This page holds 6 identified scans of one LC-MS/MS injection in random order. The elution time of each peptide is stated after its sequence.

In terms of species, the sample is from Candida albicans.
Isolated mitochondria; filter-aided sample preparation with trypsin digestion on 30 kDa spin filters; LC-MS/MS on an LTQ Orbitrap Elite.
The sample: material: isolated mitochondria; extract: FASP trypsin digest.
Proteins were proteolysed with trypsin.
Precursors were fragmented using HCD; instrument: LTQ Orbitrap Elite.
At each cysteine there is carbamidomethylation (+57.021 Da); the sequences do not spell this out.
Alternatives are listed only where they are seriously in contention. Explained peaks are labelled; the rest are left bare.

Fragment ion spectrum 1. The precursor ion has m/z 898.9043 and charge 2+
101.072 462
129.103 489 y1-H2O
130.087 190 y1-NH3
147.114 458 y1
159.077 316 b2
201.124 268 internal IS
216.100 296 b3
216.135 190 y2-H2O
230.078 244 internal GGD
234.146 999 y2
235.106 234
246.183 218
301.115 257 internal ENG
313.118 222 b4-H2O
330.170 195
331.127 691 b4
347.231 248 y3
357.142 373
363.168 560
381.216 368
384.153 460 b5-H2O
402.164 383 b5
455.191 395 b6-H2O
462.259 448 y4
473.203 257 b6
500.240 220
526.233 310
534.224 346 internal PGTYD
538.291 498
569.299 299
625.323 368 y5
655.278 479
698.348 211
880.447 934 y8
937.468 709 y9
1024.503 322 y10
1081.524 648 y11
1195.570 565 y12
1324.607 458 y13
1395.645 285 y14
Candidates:
* TGGDAAENGSGPGTYDISK	firm
Retention time: 43.3 min

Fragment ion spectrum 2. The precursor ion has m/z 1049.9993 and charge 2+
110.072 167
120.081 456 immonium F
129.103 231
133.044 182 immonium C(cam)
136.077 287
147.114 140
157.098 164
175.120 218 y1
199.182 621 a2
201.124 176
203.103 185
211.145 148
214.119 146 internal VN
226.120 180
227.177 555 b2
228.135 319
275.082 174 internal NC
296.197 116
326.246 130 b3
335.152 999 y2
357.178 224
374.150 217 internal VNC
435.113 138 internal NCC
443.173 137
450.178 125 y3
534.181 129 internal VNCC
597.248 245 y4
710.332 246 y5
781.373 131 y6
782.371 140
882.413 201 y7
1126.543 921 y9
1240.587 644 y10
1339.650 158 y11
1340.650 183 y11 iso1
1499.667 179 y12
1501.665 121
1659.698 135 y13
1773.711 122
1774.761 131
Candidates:
* LIVNCCVNPFTALFDCR	firm
Retention time: 161.5 min

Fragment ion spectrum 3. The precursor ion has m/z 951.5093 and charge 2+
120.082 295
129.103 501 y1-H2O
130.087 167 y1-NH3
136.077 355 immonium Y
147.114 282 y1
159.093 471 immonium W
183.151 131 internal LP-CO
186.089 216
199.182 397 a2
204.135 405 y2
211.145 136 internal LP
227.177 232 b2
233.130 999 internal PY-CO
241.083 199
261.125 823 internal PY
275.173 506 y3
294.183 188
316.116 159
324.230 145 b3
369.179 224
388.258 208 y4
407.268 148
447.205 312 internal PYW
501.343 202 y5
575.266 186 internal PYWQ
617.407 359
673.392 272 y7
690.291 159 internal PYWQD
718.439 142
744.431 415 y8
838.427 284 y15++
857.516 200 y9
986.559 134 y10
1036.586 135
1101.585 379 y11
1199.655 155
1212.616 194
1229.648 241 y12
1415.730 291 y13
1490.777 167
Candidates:
* LLPYWQDEIAGDLLAGK	firm
Retention time: 150.5 min

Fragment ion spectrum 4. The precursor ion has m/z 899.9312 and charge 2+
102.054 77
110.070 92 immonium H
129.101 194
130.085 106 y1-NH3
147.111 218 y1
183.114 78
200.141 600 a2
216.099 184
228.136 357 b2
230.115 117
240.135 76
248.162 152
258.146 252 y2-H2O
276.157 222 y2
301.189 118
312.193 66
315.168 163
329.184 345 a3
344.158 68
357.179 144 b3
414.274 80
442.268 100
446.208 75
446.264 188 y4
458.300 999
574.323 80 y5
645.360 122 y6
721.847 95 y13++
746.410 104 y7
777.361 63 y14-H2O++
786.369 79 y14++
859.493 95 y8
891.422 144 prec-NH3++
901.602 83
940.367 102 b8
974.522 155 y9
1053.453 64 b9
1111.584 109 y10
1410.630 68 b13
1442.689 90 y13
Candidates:
* NLESDEHDLTAQGIEK	firm
Retention time: 61.6 min

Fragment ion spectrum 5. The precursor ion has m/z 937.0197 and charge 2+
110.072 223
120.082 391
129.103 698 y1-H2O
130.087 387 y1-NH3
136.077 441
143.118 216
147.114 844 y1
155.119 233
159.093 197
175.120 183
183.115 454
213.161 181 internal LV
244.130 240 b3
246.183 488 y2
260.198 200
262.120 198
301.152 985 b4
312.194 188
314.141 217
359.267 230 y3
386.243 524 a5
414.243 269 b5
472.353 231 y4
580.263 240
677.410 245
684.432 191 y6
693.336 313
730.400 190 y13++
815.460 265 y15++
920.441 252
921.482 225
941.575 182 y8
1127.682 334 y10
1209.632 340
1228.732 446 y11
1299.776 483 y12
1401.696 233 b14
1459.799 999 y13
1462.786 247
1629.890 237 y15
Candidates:
* SGVGICATSVTRPDLLVK	firm
Retention time: 88.3 min

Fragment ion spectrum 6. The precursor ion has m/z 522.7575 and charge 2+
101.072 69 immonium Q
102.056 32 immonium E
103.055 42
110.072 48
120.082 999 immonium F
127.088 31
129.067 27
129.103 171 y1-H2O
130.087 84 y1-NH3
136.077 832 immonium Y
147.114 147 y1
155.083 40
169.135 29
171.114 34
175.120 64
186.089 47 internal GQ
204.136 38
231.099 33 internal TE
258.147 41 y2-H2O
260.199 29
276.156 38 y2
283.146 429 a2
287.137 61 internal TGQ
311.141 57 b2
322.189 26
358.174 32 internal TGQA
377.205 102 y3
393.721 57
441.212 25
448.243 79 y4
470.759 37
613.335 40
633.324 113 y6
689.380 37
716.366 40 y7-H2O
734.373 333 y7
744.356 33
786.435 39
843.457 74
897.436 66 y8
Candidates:
* FYTGQATEK	firm
Retention time: 28.1 min